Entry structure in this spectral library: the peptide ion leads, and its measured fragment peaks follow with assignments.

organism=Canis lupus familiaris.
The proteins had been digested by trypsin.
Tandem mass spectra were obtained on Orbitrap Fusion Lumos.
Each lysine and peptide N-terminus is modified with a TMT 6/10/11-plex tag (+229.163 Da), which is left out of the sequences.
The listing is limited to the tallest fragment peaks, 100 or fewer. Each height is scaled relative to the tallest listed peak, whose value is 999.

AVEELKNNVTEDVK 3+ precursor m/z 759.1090
106.895[25] 110.071[60] 119.155[33] 120.081[42]
121.600[27] 125.109[33] 134.570[35] 136.531[38]
155.126[58] 155.273[32] 173.149[119] 175.119[79]
184.607[34] 185.081[38] 186.153[79] 220.978[37]
230.171[999][tag ion] 241.096[41] 244.094[38] 245.626[43]
248.181[46] 271.590[42] 273.213[76][a1] 279.134[47]
286.101[39] 301.208[194][b1] 318.572[39] 331.220[76]
356.196[50] 357.368[47] 372.283[61][a2] 376.277[409][y1]
400.277[139][b2] 432.330[43] 450.187[48] 475.346[401][y2]
485.330[119] 489.361[53] 529.320[114][b3] 557.315[107]
581.250[45] 590.373[83][y3] 630.373[67][a4] 638.339[55]
658.365[103][b4] 670.401[95] 697.086[46] 719.422[70][y4]
741.480[102] 747.762[53] 750.452[65] 771.447[59][b5]
784.446[71] 788.471[59] 809.984[72] 820.468[203][y5]
843.484[51][b11²⁺] 901.088[61] 919.538[77][y6] 939.524[66]
1012.568[53] 1019.276[63] 1024.092[77] 1044.099[53]
1051.092[67] 1060.605[217] 1128.713[87][b6] 1147.627[75][y8]
1202.690[54] 1242.754[67][b7] 1259.702[71] 1273.727[63]
1302.746[50] 1328.811[64] 1356.795[267][b8] 1359.752[46]
1360.719[66] 1362.780[49] 1427.861[89][a9] 1438.396[46]
1455.871[106][b9] 1472.874[54] 1544.251[51] 1556.925[64][b10]
1800.980[254][b12] 1968.075[60] 1975.119[89][y13] 2118.182[63]
2121.208[521] 2258.298[277]
ID confidence: almost certain